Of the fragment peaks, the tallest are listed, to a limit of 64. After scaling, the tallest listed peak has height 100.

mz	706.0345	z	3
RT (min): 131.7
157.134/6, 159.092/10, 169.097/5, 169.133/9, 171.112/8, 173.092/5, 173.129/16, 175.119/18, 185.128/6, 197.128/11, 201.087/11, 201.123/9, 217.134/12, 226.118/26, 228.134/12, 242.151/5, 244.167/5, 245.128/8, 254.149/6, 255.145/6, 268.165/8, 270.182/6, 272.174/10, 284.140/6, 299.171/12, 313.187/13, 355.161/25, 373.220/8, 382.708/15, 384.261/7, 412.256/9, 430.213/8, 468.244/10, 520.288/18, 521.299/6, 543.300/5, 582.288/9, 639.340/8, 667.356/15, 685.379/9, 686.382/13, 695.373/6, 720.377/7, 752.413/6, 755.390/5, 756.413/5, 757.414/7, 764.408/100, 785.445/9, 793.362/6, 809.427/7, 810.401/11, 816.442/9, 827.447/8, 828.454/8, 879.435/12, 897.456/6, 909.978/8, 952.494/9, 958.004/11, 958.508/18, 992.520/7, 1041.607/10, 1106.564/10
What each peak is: y1+ = 175.119, internal AIG = 242.151, y2-NH3+ = 255.145, internal IGV = 270.182, y2+ = 272.174, b4+ = 313.187, internal PQE = 355.161, y3+ = 373.220, y6++ = 382.708, a5+ = 384.261, b5+ = 412.256, internal PQEL = 468.244, y4+ = 520.288, b6+ = 543.300, internal PQELN = 582.288, y5+ = 667.356, internal PQELNL = 695.373, y6+ = 764.408, y7+ = 879.435, b9+ = 897.456, y8+ = 992.520, y9+ = 1106.564
Suggested sequence: AAIGVMPQELNLDPFFTPR (firm)
Modified residues: none
Calculated monoisotopic mass: 2115.0823 Da
Precursor error: -0.3 ppm
Bond coverage: 13 of 18
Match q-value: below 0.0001
Source protein: ABC transporter, ATP-binding protein (SPO3847, Q5LLS4)
Position in protein: 84-102
Taxon: Ruegeria pomeroyi
Order taken from the database: A1-G4, P7-E9

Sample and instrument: The study's record names Alteromonas macleodii and Ruegeria pomeroyi DSS-3. The sample: strain: DSS-3; material: cells; medium: glucose + acetate. The protease here was trypsin. Instrument: Orbitrap Fusion.